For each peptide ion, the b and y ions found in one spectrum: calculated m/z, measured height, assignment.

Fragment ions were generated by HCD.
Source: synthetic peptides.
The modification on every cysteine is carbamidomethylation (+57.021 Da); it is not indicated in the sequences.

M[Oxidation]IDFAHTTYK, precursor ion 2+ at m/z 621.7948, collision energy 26
147.113 12 y1
261.127 31 b2
310.176 9 y2
376.154 24 b3
411.224 8 y3
434.222 3 y7 2+
491.735 8 y8 2+
512.271 15 y4
523.222 6 b4
548.277 3 y9 2+
594.259 6 b5
649.330 22 y5
720.367 24 y6
731.318 8 b6
832.366 4 b7
867.436 32 y7
933.413 5 b8
982.463 100 y8
1095.547 8 y9
1096.477 6 b9

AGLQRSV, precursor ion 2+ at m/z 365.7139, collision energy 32
118.086 3 y1
129.066 10 b2
205.118 5 y2
242.150 4 b3
301.685 3 y5 2+
361.219 19 y3
489.278 100 y4
526.310 2 b5
602.362 27 y5
613.342 1 b6
659.383 66 y6

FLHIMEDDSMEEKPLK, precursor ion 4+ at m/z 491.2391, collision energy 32
147.113 42 y1
256.155 4 b4 2+
260.197 13 y2
261.160 6 b2
357.250 76 y3
386.197 5 b6 2+
398.219 100 b3
437.739 15 y7 2+
443.710 4 b7 2+
481.255 27 y8 2+
485.345 26 y4
511.303 36 b4
538.768 20 y9 2+
567.932 11 y14 3+
596.282 26 y10 2+
605.627 5 y15 3+
605.948 9 b15 3+
614.387 24 y5
642.343 19 b5
660.803 12 y11 2+
726.323 7 y12 2+
743.430 51 y6
771.386 11 b6
782.865 9 y13 2+
874.470 14 y7
886.413 5 b7
961.502 8 y8
1001.440 5 b8
1088.472 4 b9
1191.556 4 y10

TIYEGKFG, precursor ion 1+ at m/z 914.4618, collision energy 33
215.139 100 b2
223.108 14 y2
351.203 44 y3
378.202 45 b3
408.224 38 y4
507.245 26 b4
537.267 18 y5
700.330 26 y6
839.430 44 b7

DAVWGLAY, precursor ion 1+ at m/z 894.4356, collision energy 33
182.081 9 y1
187.071 37 b2
253.118 23 y2
286.140 70 b3
366.202 5 y3
423.224 3 y4
472.219 44 b4
529.241 100 b5
609.303 15 y5
642.325 35 b6
713.362 16 b7

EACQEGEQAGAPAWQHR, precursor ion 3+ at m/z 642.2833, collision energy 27
175.119 5 y1
201.087 5 b2
312.178 6 y2
313.662 2 y4 2+
361.118 6 b3
397.706 76 y6 2+
433.225 6 y7 2+
440.236 6 y3
461.736 11 y8 2+
489.176 3 b4
497.254 12 y9 2+
561.284 10 y10 2+
618.219 5 b5
625.805 5 y11 2+
626.316 11 y4
654.316 77 y12 2+
675.240 1 b6
697.353 9 y5
718.837 56 y13 2+
782.866 37 y14 2+
794.406 100 y6
804.283 3 b7
862.882 28 y15 2+
865.443 7 y7
898.400 3 y16 2+
922.464 29 y8
932.341 4 b8
993.501 14 y9
1060.400 4 b10
1121.560 1 y10
1131.437 3 b11